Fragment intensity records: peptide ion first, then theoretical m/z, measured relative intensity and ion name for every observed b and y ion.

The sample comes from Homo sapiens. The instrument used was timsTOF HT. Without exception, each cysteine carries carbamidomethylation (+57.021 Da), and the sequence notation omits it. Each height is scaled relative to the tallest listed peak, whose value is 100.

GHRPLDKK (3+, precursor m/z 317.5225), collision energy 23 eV
[195.088, 44.2] = b2
[275.208, 83.7] = y2
[351.189, 66.3] = b3
[378.740, 47.7] = y6(2+)
[390.235, 37.2] = y3
[448.242, 36.0] = b4
[503.319, 89.6] = y4
[561.326, 77.9] = b5
[600.372, 100.0] = y5
[676.353, 72.1] = b6
[804.448, 31.4] = b7

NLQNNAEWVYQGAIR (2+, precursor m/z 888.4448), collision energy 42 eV
[228.134, 10.3] = b2
[288.203, 5.3] = y2
[356.193, 9.6] = b3
[359.240, 6.7] = y3
[416.262, 49.5] = y4
[470.236, 10.9] = b4
[544.320, 22.5] = y5
[584.279, 19.4] = b5
[655.316, 17.9] = b6
[707.383, 100.0] = y6
[784.358, 12.6] = b7
[806.452, 48.0] = y7
[970.438, 6.8] = b8
[992.531, 48.4] = y8
[1069.506, 2.8] = b9
[1121.574, 31.2] = y9
[1192.611, 12.1] = y10
[1232.569, 1.5] = b10
[1306.654, 11.5] = y11
[1360.628, 2.4] = b11
[1420.697, 7.6] = y12
[1488.687, 1.9] = b13
[1548.755, 5.6] = y13
[1601.771, 2.8] = b14

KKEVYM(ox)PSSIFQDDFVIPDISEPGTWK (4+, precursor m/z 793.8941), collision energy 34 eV
[565.280, 100.0] = y10(2+)
[588.314, 36.5] = y5
[717.357, 48.1] = y6
[916.432, 62.5] = b15(2+)
[965.966, 36.5] = b16(2+)
[1032.500, 70.2] = y9
[1066.524, 47.1] = b9
[1129.552, 40.4] = y10
[1326.676, 49.0] = b11

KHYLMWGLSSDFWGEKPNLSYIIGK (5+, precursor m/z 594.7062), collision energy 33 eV
[430.302, 46.8] = y4
[542.309, 65.8] = b4
[566.840, 81.0] = y10(2+)
[659.816, 100.0] = b11(2+)
[673.349, 63.3] = b5
[793.482, 89.9] = y7
[859.428, 79.7] = b6
[916.450, 46.8] = b7
[1004.578, 58.3] = y9
[1029.534, 78.5] = b8

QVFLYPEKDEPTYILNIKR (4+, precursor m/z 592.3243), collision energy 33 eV
[322.216, 69.3] = y5(2+)
[375.203, 34.3] = b3
[416.298, 72.9] = y3
[530.341, 32.9] = y4
[559.340, 41.4] = y9(2+)
[643.425, 100.0] = y5
[724.359, 42.8] = b12(2+)
[745.422, 60.0] = y12(2+)
[756.509, 30.7] = y6
[858.470, 73.6] = y14(2+)
[919.572, 37.1] = y7
[1117.673, 31.4] = y9

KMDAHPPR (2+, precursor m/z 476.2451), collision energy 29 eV
[260.143, 53.3] = b2
[272.172, 40.1] = y2
[369.224, 100.0] = y3
[375.170, 52.7] = b3
[506.283, 52.7] = y4
[577.320, 21.6] = y5
[583.266, 80.9] = b5
[692.347, 43.1] = y6
[823.388, 26.3] = y7

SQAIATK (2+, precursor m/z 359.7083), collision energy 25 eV
[216.098, 14.2] = b2
[248.160, 32.7] = y2
[287.135, 14.7] = b3
[319.198, 62.2] = y3
[432.282, 6.4] = y4
[503.319, 100.0] = y5
[631.377, 11.4] = y6

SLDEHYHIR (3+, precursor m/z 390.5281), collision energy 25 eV
[213.135, 9.5] = y3(2+)
[288.203, 17.3] = y2
[294.666, 7.3] = y4(2+)
[316.150, 4.2] = b3
[363.196, 39.7] = y5(2+)
[425.262, 46.2] = y3
[427.717, 15.1] = y6(2+)
[485.230, 50.3] = y7(2+)
[541.773, 18.9] = y8(2+)
[582.252, 5.9] = b5
[588.325, 100.0] = y4
[725.384, 24.7] = y5
[745.315, 3.3] = b6
[854.427, 6.4] = y6
[969.454, 16.1] = y7